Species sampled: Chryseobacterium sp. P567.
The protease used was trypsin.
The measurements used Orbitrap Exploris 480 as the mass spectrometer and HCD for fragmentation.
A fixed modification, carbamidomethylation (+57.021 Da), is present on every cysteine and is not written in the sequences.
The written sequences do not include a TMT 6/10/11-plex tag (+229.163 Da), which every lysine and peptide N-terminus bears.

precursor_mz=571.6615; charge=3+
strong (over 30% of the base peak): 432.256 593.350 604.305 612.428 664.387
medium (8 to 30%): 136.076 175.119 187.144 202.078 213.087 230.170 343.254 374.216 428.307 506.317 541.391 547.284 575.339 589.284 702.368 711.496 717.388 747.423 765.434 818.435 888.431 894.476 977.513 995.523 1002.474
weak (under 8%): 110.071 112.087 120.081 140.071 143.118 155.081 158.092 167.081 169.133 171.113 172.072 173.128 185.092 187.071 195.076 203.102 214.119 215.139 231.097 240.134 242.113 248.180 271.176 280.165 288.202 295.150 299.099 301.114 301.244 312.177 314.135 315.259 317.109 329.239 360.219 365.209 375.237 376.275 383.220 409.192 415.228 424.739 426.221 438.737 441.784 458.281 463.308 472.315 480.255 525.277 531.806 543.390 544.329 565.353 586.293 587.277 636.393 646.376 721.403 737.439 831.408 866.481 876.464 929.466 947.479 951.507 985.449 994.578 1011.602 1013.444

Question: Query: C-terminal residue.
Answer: Arginine [R].

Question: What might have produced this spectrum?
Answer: VVLAVNGEIYNHR
Estimated confidence: very strong

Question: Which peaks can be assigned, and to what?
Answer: 175.119 (y1); 312.177 (y2); 426.221 (y3); 589.284 (y4); 702.368 (y5); 831.408 (y6); 888.431 (y7); 1002.474 (y8); 329.239 (b1); 428.307 (b2); 541.391 (b3); 612.428 (b4); 711.496 (b5); 1011.602 (b8); 158.092 (y1-NH3); 409.192 (y3-NH3); 985.449 (y8-NH3); 994.578 (b8-NH3); 301.244 (a1); 301.114 (internal NGE); 110.071 (immonium H); 112.087 (immonium R-NH3); 136.076 (immonium Y); 230.170 (whole tag)